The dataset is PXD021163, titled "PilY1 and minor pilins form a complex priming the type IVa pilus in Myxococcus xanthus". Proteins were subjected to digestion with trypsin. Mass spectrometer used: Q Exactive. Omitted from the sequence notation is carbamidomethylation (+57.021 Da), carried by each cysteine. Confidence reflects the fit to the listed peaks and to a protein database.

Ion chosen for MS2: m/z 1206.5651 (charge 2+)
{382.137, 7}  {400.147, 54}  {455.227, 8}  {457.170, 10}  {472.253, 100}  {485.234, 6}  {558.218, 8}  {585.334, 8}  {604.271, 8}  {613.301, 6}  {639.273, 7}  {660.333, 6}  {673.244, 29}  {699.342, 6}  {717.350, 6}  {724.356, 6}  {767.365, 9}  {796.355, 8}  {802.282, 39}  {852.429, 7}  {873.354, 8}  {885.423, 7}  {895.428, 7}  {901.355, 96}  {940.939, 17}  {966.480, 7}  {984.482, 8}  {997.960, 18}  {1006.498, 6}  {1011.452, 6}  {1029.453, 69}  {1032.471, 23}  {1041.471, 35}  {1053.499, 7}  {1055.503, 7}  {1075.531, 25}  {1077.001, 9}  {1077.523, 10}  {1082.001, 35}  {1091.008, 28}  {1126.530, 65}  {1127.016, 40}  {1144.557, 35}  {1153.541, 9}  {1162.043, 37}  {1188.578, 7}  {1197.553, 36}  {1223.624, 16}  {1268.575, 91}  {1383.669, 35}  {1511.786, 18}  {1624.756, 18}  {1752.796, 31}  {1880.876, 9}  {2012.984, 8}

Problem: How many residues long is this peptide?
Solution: Number of residues: 25.

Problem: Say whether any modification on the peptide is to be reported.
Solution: Nope.

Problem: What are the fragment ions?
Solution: y8 660.333; y13 1144.557; y16 +PAA 1383.669; y17 +K 1511.786; y22 2012.984; y23 2+ +H 1075.531; b3 +MMH 400.147; b4 +G 457.170; b5 +T 558.218; b6 +D 673.244; b7 +E 802.282; b8 +V 901.355; b9 +K 1029.453; b11 +PA 1197.553; b12 +A 1268.575; b16 1624.756; b17 +Q 1752.796; b18 +Q 1880.876; b18 2+ 940.939; b20 2+ +GG 997.960; b21 2+ +S 1041.471; b22 2+ +V 1091.008; b23 2+ +A 1126.530; b24 2+ +A 1162.043; b3-H2O 382.137; b9-H2O 1011.452; b21-H2O 2+ 1032.471; b22-H2O 2+ 1082.001; b24-NH3 2+ 1153.541; internal PTSAQ 485.234

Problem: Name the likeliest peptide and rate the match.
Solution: MMHGTDEVKPAAPTSAQQGGSVAAA
Match confidence: confident, 99%
Also possible: none

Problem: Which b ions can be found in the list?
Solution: b3, b4, b5, b6, b7, b8, b9, b11, b12, b16, b17, b18, b20, b21, b22, b23 and b24.

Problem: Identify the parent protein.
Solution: Proton/peptide symporter family protein (MXAN_2607, Q1D947), residues 438 to 462.

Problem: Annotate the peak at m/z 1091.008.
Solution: You are looking at b22 2+ at m/z 1091.008, which corresponds to the first 22 residues (MMHGTDEVKPAAPTSAQQGGSV), charge 2+.

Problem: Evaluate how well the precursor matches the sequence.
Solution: The error is -2.2 ppm, given a calculated m/z of 1206.5677.